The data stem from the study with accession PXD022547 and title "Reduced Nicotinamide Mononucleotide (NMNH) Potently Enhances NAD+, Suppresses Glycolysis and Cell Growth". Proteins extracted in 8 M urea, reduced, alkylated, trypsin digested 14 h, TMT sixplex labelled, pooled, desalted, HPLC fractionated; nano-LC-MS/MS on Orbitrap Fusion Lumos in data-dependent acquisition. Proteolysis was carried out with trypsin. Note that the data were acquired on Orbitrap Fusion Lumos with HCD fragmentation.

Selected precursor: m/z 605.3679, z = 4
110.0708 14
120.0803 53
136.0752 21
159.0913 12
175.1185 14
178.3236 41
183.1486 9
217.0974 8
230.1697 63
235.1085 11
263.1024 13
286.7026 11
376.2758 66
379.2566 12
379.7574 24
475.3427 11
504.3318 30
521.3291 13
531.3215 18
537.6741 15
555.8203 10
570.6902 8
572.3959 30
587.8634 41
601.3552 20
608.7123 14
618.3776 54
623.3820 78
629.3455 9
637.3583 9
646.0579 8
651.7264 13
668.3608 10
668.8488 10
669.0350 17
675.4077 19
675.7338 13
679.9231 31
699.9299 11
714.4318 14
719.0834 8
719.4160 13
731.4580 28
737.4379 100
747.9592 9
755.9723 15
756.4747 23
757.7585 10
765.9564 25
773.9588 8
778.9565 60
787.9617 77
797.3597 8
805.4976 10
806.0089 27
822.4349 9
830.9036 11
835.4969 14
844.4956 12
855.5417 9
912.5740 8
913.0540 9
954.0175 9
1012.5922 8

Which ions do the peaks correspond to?
230.1697 cleaved tag; 376.2758 y1; 504.3318 y2; 531.3215 b6(2+); 587.8634 b7(2+); 601.3552 y3-17; 618.3776 y3; 623.3820 b8(2+); 679.9231 b9(2+); 714.4318 y4-17; 731.4580 y4; 737.4379 b10(2+); 778.9565 b11-18(2+); 787.9617 b11(2+); 835.4969 b12-18(2+); 844.4956 b12(2+); 855.5417 b4-18

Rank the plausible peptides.
(+229.16)-QTGK(+229.16)TSIAIDTIINQK(+229.16) (0.99)